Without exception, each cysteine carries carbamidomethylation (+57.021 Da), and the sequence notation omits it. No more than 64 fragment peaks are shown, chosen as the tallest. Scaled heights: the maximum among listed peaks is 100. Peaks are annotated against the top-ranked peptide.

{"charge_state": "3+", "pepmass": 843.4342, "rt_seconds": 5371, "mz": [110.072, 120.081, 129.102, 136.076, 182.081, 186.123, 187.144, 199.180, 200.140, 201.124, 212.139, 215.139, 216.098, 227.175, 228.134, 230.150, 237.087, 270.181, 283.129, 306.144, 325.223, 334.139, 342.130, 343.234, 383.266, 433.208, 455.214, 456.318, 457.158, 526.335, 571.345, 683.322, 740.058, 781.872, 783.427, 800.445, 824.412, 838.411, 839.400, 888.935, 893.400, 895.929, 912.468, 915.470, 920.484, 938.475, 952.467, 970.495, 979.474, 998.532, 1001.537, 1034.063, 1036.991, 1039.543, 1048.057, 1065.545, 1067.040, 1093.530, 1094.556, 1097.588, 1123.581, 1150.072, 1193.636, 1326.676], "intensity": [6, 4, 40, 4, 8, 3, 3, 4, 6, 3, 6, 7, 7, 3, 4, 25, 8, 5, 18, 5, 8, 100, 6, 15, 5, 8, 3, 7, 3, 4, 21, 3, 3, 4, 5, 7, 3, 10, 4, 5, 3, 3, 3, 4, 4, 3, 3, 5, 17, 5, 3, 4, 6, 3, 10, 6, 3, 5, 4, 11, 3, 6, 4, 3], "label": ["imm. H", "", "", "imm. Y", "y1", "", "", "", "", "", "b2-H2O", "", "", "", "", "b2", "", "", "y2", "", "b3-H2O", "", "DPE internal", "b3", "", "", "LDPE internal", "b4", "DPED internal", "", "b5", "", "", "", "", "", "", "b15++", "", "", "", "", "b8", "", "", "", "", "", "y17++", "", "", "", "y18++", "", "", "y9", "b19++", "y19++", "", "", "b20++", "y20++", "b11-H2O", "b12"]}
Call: TKLLDPEDISVDHPDEKSIITY (0.99)
Modified residues: none; Precursor error: +4.5 ppm; Explained intensity: 38%; Cleavages seen: 11 of 21; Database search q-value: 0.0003; Protein's organism: Homo sapiens; Stretches of unproven order: T1-K2, P6-D8, I9-D12, P14-D15, E16-I19

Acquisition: This sample is of Homo sapiens origin. Proteolytic enzyme: chymotrypsin. Instrument: Q Exactive Plus, HCD.